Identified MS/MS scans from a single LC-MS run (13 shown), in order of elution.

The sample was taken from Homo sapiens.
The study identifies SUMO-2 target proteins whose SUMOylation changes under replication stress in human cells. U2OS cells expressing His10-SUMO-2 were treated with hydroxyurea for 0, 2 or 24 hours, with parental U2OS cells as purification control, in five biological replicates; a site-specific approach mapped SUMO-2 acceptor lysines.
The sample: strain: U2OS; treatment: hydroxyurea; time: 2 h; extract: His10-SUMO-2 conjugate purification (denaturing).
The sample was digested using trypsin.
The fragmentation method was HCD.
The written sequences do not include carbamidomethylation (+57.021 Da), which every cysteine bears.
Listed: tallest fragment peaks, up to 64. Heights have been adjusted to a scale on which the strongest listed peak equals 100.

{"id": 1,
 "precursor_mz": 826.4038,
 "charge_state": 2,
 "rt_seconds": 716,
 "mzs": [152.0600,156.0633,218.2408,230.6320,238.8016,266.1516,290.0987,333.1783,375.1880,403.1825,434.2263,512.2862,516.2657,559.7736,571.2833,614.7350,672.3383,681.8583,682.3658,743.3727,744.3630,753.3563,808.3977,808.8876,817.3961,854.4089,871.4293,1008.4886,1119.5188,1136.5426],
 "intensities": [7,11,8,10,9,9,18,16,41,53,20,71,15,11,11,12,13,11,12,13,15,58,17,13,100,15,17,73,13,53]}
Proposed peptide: SSDLIQHQATHTGEK (near certain, 99%)
Share of listed intensity explained: 75% | Bonds covered: 11 of 14 | Protein: Zinc finger protein 629 (ZNF629, Q9UEG4)
Annotated peaks:
b3 290.0987
y3 333.1783
a4 375.1880
b4 403.1825
y4 434.2263
b5 516.2657
y10-H2O²⁺ 559.7736
y5 571.2833
y6 672.3383
y12²⁺ 681.8583
y12²⁺ M+1 682.3658
y7 743.3727
b14²⁺ 753.3563
precursor-H2O²⁺ 817.3961
y8-NH3 854.4089
y8 871.4293
y9 1008.4886
y10-NH3 1119.5188
y10 1136.5426

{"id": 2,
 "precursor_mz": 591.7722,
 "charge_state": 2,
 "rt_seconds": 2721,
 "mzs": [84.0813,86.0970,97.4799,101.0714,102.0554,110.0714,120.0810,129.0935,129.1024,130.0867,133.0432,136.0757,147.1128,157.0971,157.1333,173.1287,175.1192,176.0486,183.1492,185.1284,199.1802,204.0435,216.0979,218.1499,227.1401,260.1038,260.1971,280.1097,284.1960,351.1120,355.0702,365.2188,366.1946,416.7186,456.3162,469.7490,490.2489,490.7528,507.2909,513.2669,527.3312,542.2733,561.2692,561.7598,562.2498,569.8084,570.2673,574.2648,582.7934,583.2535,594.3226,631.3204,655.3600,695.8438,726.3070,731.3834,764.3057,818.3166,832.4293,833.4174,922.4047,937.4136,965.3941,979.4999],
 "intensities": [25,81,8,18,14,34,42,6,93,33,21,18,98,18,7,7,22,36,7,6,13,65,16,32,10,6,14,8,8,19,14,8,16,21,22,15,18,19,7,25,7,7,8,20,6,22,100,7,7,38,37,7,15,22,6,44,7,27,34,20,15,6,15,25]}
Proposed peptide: [Carbamyl]-CFTHSAAFAK (near certain, 99%)
Share of listed intensity explained: 56% | Bonds covered: 8 of 9 | Protein: Zinc finger protein 202 (ZNF202, O95125)
Annotated peaks:
imm(K-NH3) 84.0813
imm(H) 110.0714
imm(F) 120.0810
y1-H2O 129.1024
y1-NH3 130.0867
imm(C(cam)) 133.0432
y1 147.1128
a1 176.0486
b1 204.0435
y2 218.1499
b2 351.1120
y3 365.2188
y7²⁺ 366.1946
y8²⁺ 416.7186
y9²⁺ 490.2489
y9²⁺ M+1 490.7528
y5 507.2909
precursor-NH3²⁺ 583.2535
y6 594.3226
y7 731.3834
b7 818.3166
y8 832.4293
b8 965.3941
y9 979.4999

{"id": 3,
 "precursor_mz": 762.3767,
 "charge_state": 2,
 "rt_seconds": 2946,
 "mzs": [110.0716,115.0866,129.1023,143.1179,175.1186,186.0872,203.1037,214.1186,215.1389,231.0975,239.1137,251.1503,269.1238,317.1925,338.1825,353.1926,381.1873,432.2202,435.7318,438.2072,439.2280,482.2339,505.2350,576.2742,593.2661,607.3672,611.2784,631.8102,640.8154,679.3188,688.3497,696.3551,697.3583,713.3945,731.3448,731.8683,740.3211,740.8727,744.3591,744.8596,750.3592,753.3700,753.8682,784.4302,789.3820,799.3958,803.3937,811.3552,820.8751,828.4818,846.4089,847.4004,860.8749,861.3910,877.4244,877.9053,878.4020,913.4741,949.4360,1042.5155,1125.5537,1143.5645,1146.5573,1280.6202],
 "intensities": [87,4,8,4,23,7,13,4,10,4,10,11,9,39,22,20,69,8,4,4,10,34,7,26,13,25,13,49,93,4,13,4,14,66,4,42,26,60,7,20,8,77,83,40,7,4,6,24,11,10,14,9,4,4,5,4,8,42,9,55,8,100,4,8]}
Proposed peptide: [Carbamyl]-SLHTEEAPALDAAR (near certain, 99%)
Share of listed intensity explained: 73% | Bonds covered: 10 of 13 | Protein: IQ motif and SEC7 domain-containing protein 1 (IQSEC1, Q6DN90)
Annotated peaks:
imm(H) 110.0716
y1 175.1186
int(TE-CO) 203.1037
int(TE) 231.0975
int(HT) 239.1137
int(LH) 251.1503
y3 317.1925
a3 353.1926
b3 381.1873
y4 432.2202
b4 482.2339
b5-H2O 593.2661
b5 611.2784
y12-H2O²⁺ 631.8102
y12²⁺ 640.8154
y13-H2O²⁺ 688.3497
y13²⁺ 697.3583
y7 713.3945
b6 740.3211
precursor-H2O²⁺ 753.3700
precursor-NH3²⁺ 753.8682
y8 784.4302
b7 811.3552
y9 913.4741
y10 1042.5155
y11-H2O 1125.5537
y11 1143.5645
y12 1280.6202

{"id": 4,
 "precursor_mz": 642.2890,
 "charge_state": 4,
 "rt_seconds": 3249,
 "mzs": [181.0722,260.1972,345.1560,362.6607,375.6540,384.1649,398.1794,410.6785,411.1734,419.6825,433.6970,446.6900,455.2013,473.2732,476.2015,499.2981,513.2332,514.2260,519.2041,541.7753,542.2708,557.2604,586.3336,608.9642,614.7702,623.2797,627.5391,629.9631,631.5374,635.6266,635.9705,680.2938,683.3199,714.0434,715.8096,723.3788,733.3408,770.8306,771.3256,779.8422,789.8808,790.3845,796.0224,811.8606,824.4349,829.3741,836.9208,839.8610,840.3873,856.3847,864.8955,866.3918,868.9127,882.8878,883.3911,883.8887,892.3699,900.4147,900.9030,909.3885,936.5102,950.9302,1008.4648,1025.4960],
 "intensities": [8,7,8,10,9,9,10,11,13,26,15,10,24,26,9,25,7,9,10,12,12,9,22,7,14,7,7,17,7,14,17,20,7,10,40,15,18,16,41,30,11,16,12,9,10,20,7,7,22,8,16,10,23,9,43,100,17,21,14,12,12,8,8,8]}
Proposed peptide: [Carbamyl]-HSGGHFTAAVQAMDCETHSPQVR (near certain, 99%)
Share of listed intensity explained: 44% | Bonds covered: 15 of 22 | Protein: Dual specificity tyrosine-phosphorylation-regulated kinase 1A (DYRK1A, Q13627)
Annotated peaks:
b1 181.0722
b7²⁺ 384.1649
b8-H2O²⁺ 410.6785
b8²⁺ 419.6825
b9²⁺ 455.2013
y4 499.2981
b5 519.2041
y9²⁺ 557.2604
y5 586.3336
y10²⁺ 614.7702
y11²⁺ 680.2938
y18³⁺ 683.3199
y12²⁺ 715.8096
y6 723.3788
y13-H2O²⁺ 770.8306
y13-NH3²⁺ 771.3256
y13²⁺ 779.8422
y22³⁺ 796.0224
y7 824.4349
y14²⁺ 829.3741
y15-NH3²⁺ 856.3847
y15²⁺ 864.8955
y16²⁺ 900.4147
b9 909.3885
y17²⁺ 950.9302
b10 1008.4648

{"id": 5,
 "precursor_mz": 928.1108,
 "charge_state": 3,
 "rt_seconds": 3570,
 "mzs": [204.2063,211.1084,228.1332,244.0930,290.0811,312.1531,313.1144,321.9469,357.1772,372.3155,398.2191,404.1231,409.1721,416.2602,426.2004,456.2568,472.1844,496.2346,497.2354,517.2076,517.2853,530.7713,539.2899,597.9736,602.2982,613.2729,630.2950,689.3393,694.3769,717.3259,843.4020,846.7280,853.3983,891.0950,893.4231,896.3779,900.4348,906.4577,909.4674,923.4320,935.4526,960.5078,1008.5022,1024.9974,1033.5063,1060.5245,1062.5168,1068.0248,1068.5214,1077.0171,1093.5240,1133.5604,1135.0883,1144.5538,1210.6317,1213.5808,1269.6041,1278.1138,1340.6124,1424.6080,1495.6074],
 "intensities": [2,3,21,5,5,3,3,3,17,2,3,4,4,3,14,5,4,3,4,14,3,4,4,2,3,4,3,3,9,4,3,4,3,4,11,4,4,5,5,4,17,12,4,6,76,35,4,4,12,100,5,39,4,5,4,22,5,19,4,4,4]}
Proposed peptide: LNECISPVANEMNHLPAHSHDLQR (very likely, 90%)
Share of listed intensity explained: 73% | Bonds covered: 8 of 23 | Protein: Nuclear autoantigen Sp-100 (SP100, P23497)
Annotated peaks:
b2-NH3 211.1084
b2 228.1332
int(NE) 244.0930
int(EC) 290.0811
b3 357.1772
int(NEC) 404.1231
y3 416.2602
int(MNHL) 496.2346
b4 517.2076
y9²⁺ 530.7713
a5 602.2982
b5-NH3 613.2729
b5 630.2950
b6 717.3259
b15-NH3²⁺ 853.3983
y16²⁺ 935.4526
y18-NH3²⁺ 1024.9974
y18²⁺ 1033.5063
y9 1060.5245
y19-H2O²⁺ 1068.0248
y19-NH3²⁺ 1068.5214
y19²⁺ 1077.0171
y20²⁺ 1133.5604
y21²⁺ 1213.5808
y22-NH3²⁺ 1269.6041
y22²⁺ 1278.1138
b12-H2O 1340.6124

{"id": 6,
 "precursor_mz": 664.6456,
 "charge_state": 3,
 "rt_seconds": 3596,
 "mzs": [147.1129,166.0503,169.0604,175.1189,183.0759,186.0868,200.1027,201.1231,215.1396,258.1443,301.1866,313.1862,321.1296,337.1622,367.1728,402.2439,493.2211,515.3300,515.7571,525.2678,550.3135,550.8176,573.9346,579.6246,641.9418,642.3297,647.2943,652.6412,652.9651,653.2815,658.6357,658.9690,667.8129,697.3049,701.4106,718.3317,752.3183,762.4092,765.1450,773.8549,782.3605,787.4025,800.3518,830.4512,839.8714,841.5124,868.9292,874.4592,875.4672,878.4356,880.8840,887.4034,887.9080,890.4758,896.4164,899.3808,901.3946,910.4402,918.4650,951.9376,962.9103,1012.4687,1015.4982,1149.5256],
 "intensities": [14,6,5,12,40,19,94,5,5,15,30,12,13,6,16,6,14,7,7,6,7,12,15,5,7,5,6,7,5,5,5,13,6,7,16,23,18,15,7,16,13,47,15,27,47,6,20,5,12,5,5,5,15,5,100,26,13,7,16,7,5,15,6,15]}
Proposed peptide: AQLDQTGQHLFCVCGTR at M+1 (very likely, 90%)
Share of listed intensity explained: 53% | Bonds covered: 11 of 16 | Protein: Transducin beta-like protein 3 (TBL3, Q12788)
Annotated peaks:
y1 175.1189
b2-NH3 183.0759
int(GQ) 186.0868
b2 200.1027
b3 313.1862
y4 493.2211
precursor-NH3³⁺ 658.6357
precursor-NH3³⁺ M+1 658.9690
y11²⁺ 667.8129
y12²⁺ 718.3317
y6 752.3183
y13-NH3²⁺ 773.8549
y13²⁺ 782.3605
y14²⁺ 839.8714
y15-H2O²⁺ 887.4034
y15-NH3²⁺ 887.9080
y15²⁺ 896.4164
y7 899.3808
y16-NH3²⁺ 951.9376
y8 1012.4687
y9 1149.5256

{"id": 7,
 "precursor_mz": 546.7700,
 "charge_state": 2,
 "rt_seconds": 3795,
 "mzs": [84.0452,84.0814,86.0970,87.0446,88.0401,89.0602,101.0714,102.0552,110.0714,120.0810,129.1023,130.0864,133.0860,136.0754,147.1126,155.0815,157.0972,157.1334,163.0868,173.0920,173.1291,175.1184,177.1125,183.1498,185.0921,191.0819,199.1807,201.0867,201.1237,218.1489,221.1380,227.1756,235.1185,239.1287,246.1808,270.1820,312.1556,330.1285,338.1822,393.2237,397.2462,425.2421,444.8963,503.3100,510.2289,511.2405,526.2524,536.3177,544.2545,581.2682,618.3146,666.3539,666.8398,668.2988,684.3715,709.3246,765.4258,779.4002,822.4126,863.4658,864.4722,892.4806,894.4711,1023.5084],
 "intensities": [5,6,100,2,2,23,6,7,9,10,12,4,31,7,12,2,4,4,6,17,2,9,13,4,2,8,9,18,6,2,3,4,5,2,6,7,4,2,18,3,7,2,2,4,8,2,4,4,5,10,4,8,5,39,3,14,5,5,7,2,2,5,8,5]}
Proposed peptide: [Gln->pyro-Glu]-QSLISAGDYR (near certain, 99%)
Share of listed intensity explained: 41% | Bonds covered: 7 of 9 | Protein: SWI/SNF-related matrix-associated actin-dependent regulator of chromatin subfamily A member 1 (SMARCA1, P28370)
Annotated peaks:
a1 84.0452
imm(L/I) 86.0970
imm(D) 88.0401
imm(Q) 101.0714
imm(Y) 136.0754
y1 175.1184
b3 312.1556
y2 338.1822
a4 397.2462
b4 425.2421
y4 510.2289
y5 581.2682
y6 668.2988
y8 894.4711

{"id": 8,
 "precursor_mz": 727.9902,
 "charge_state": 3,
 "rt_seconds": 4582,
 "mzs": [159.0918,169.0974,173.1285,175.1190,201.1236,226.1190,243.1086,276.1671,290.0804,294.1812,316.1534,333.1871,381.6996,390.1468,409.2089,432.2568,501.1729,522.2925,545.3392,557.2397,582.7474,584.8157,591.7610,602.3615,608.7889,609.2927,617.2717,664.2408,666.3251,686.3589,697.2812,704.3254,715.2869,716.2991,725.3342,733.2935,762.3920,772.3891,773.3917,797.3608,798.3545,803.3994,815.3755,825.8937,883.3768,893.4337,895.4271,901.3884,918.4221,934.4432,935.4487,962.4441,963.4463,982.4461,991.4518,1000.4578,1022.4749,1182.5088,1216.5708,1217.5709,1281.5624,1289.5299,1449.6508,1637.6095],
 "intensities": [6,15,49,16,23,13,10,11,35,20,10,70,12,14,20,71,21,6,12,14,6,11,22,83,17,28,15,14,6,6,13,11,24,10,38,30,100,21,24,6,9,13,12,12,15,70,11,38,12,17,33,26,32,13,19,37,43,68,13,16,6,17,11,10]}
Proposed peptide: SLDGSGSEPAVCEMCGIVGTR (near certain, 99%)
Share of listed intensity explained: 65% | Bonds covered: 14 of 20 | Protein: Lethal(3)malignant brain tumor-like protein 2 (L3MBTL2, Q969R5)
Annotated peaks:
int(PA) 169.0974
a2 173.1285
y1 175.1190
b2 201.1236
y2 276.1671
int(CE) 290.0804
b3 316.1534
y3 333.1871
y7²⁺ 381.6996
y4 432.2568
y5 545.3392
int(PAVCE) 557.2397
y10-H2O²⁺ 582.7474
y10²⁺ 591.7610
y6 602.3615
b8-H2O 715.2869
y13²⁺ 725.3342
b8 733.2935
y7 762.3920
b10-H2O 883.3768
y8 893.4337
b10 901.3884
b11-H2O 982.4461
b11 1000.4578
y9 1022.4749
y10 1182.5088
y11 1281.5624
b13 1289.5299
y13 1449.6508
b16 1637.6095

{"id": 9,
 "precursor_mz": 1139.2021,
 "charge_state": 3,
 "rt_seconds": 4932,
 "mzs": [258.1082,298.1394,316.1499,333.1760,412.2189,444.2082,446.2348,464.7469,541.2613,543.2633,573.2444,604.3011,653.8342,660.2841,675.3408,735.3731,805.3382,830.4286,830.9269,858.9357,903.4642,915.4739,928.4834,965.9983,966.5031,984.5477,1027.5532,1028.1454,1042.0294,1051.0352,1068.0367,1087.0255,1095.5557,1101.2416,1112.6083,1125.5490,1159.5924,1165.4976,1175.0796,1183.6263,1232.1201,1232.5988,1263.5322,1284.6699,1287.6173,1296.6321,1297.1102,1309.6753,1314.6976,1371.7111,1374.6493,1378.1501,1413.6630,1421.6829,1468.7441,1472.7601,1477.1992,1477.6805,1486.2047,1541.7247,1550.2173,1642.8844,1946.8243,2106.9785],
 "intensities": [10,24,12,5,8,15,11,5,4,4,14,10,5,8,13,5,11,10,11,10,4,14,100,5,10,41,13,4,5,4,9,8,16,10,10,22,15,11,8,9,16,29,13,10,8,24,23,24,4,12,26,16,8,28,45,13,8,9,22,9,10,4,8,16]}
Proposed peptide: DTVQESYENVDSLESHIPSQEVPGTQVGQGGK at M+1 (very likely, 90%)
Share of listed intensity explained: 56% | Bonds covered: 16 of 31 | Protein: Zinc finger protein 263 (ZNF263, O14978)
Annotated peaks:
int(QE) 258.1082
b3-H2O 298.1394
b3 316.1499
b4 444.2082
y5 446.2348
y10²⁺ 464.7469
int(PSQEV) 541.2613
b5 573.2444
b6 660.2841
b7-H2O 805.3382
y18²⁺ 903.4642
y10 928.4834
y11 1027.5532
y21²⁺ 1068.0367
y22²⁺ 1125.5490
b10 1165.4976
y23²⁺ 1175.0796
y24²⁺ 1232.1201
y13 1284.6699
y25-H2O²⁺ 1287.6173
y25²⁺ 1296.6321
y14 1371.7111
y26²⁺ 1378.1501
y27²⁺ 1421.6829
y15 1468.7441
y28-H2O²⁺ 1477.1992
y28-NH3²⁺ 1477.6805
y28²⁺ 1486.2047
y29-NH3²⁺ 1541.7247
y29²⁺ 1550.2173
b17 1946.8243

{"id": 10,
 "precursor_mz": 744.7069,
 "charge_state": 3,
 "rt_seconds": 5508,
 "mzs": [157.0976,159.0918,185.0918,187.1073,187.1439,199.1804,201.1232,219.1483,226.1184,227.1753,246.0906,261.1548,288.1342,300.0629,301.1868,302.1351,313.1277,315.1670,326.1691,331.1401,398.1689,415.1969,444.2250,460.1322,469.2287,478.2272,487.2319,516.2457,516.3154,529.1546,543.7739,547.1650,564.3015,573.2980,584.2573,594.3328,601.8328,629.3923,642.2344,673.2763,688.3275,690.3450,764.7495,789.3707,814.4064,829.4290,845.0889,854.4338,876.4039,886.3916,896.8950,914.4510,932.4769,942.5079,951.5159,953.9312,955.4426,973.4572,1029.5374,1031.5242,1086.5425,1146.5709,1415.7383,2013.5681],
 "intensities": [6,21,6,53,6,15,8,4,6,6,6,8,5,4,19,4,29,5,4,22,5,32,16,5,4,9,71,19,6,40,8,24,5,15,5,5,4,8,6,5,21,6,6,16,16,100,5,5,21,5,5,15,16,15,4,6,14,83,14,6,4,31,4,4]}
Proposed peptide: VGSPLDYSLVDLPSTN[Deamidated]GQSPGK (very likely, 90%)
Share of listed intensity explained: 43% | Bonds covered: 9 of 21 | Protein: Remodeling and spacing factor 1 (RSF1, Q96T23)
Annotated peaks:
b2 157.0976
int(SP) 185.0918
y2-NH3 187.1073
int(SL) 201.1232
b3-H2O 226.1184
y3 301.1868
int(PLD) 326.1691
y10-H2O²⁺ 478.2272
y10²⁺ 487.2319
y11²⁺ 543.7739
y6 573.2980
y7 688.3275
y8 789.3707
y9 876.4039
b9 932.4769
y10-H2O 955.4426
y10 973.4572
y11 1086.5425
b11 1146.5709

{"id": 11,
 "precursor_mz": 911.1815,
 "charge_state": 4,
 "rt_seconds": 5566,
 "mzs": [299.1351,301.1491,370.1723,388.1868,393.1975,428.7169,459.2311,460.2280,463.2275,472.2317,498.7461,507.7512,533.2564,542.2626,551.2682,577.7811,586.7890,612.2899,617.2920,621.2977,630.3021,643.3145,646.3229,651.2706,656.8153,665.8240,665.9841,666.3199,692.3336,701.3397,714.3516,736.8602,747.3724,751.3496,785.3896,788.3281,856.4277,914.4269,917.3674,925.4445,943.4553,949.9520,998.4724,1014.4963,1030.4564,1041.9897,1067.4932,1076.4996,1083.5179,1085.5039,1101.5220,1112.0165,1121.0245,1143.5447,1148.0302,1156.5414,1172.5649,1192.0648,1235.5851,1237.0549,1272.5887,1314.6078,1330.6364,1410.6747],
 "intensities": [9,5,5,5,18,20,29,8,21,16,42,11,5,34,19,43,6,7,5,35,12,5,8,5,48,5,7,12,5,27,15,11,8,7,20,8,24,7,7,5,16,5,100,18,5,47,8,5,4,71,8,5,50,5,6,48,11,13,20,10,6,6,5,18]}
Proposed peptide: [Carbamyl]-RSTAPSAAASASASAAASSPAGGGAEALELLEHCGVCR (near certain, 99%)
Share of listed intensity explained: 91% | Bonds covered: 23 of 37 | Protein: Transcription intermediary factor 1-beta (TRIM28, Q13263)
Annotated peaks:
int(SAAA) 301.1491
b8²⁺ 393.1975
b9²⁺ 428.7169
b4 459.2311
b10-H2O²⁺ 463.2275
b10²⁺ 472.2317
b11-H2O²⁺ 498.7461
b11²⁺ 507.7512
b12-H2O²⁺ 542.2626
b12²⁺ 551.2682
b13-H2O²⁺ 577.7811
b13²⁺ 586.7890
b14-H2O²⁺ 621.2977
b14²⁺ 630.3021
b6 643.3145
y5 651.2706
b15-H2O²⁺ 656.8153
b15²⁺ 665.8240
y19³⁺ 665.9841
y19³⁺ M+1 666.3199
b16-H2O²⁺ 692.3336
b16²⁺ 701.3397
b7 714.3516
b17²⁺ 736.8602
b8 785.3896
y6 788.3281
b9 856.4277
y17²⁺ 914.4269
y7 917.3674
b10-H2O 925.4445
b10 943.4553
y18²⁺ 949.9520
y19²⁺ 998.4724
b11 1014.4963
y8 1030.4564
y20²⁺ 1041.9897
y21-H2O²⁺ 1076.4996
b12-H2O 1083.5179
y21²⁺ 1085.5039
b12 1101.5220
y22-H2O²⁺ 1112.0165
y22²⁺ 1121.0245
y9 1143.5447
y23-NH3²⁺ 1148.0302
y23²⁺ 1156.5414
b13 1172.5649
y24²⁺ 1192.0648
y25²⁺ 1235.5851
y10 1272.5887
y27²⁺ 1314.6078
b15 1330.6364

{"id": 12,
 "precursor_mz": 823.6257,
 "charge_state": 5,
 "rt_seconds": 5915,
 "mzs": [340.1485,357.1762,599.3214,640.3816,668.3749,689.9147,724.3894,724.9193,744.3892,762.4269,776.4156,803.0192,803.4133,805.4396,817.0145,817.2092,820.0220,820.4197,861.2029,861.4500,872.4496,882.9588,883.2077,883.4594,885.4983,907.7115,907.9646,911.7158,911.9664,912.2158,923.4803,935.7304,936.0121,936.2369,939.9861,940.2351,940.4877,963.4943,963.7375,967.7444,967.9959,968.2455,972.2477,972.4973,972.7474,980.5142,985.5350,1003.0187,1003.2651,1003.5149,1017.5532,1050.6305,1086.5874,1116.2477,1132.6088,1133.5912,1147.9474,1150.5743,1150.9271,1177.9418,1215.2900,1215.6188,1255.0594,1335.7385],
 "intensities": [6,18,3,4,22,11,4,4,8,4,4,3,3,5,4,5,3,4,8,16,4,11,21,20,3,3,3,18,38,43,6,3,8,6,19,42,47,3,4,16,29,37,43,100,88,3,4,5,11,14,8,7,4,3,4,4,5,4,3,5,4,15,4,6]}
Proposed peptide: NIEIDSPYEISRAPDELHYTYLDTFGRPVIVAYKK at M+1 (very likely, 90%)
Share of listed intensity explained: 10% | Bonds covered: 8 of 34 | Protein: Dolichyl-diphosphooligosaccharide--protein glycosyltransferase subunit 1 (RPN1, P04843)
Annotated peaks:
b3-NH3 340.1485
b3 357.1762
y12²⁺ 689.9147
y18³⁺ 724.3894
precursor-NH3⁵⁺ 820.0220
y15²⁺ 885.4983
y16²⁺ 936.0121
y25³⁺ 980.5142
y17²⁺ 1017.5532
y31³⁺ 1215.2900
y31³⁺ M+1 1215.6188

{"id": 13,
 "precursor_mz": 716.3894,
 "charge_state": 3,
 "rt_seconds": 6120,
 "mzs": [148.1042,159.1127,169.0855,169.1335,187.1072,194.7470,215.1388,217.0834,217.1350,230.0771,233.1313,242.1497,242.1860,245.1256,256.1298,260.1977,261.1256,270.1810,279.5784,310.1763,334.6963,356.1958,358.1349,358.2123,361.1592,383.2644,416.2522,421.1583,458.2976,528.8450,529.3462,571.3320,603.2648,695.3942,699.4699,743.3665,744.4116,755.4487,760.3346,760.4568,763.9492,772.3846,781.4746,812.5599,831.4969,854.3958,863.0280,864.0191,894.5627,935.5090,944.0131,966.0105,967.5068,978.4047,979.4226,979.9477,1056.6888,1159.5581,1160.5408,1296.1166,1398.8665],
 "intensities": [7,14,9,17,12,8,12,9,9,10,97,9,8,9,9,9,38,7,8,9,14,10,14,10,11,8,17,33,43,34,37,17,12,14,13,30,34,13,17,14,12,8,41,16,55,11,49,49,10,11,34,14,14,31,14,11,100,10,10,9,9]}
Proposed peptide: M[Oxidation]ICSIQNDLPFLLKPTLK (near certain, 99%)
Share of listed intensity explained: 54% | Bonds covered: 9 of 17 | Protein: Protocadherin beta-5 (PCDHB5, Q9Y5E4)
Annotated peaks:
int(TL) 215.1388
int(ND) 230.0771
a2 233.1313
int(IQ) 242.1497
y2-H2O 242.1860
y2 260.1977
b2 261.1256
int(IQN) 356.1958
int(QND) 358.1349
int(LPF) 358.2123
b3 421.1583
y4 458.2976
y9²⁺ 528.8450
y9²⁺ M+1 529.3462
b5-H2O 603.2648
y6 699.4699
y13-NH3²⁺ 755.4487
y13²⁺ 763.9492
y7 812.5599
y15²⁺ 864.0191
y16-NH3²⁺ 935.5090
y16²⁺ 944.0131
b8 978.4047
y9 1056.6888